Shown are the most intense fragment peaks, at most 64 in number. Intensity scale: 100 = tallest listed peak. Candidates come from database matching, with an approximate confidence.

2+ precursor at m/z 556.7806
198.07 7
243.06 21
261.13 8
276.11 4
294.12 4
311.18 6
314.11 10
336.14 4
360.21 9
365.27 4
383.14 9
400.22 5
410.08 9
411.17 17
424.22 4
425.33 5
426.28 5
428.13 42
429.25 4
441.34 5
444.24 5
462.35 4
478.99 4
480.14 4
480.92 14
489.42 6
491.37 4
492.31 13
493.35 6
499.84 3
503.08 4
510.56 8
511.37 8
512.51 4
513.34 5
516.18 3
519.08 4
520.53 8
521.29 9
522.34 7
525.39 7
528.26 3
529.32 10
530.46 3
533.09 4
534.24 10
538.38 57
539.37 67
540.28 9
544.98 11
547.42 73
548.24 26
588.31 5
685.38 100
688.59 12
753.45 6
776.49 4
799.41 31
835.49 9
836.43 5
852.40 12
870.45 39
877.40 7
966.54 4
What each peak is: y2 +NK (261.13); y3 +V (360.21); y4 +M (491.37); y5 +P (588.31); y6 +P (685.38); y7 +N (799.41); y8 +A (870.45); y9 2+ +Q (499.84); b2 +(+57.02)-GQ (243.06); b3 +A (314.11); b4 +N (428.13); b5 +P (525.39); b7 +PM (753.45); b8 +V (852.40); b9 +N (966.54); b4-H2O (410.08); b4-NH3 (411.17); parent-H2O 2+ (547.42); b4 isotope (429.25)
Proposed sequence: (+57.02)-GQANPPMVNK
Match confidence: low
Measured neutral mass: 1111.547 Da

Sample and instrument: The sample was sourced from Bacillus subtilis subsp. subtilis str. 168. Experimental condition: strain: 168 trp+; material: cells; extract: trypsin digest; method: LTQ Orbitrap Elite, CID. Protein cleavage by trypsin. Fragmentation technique: CID. Expect fragment mass errors of up to 0.5 m/z.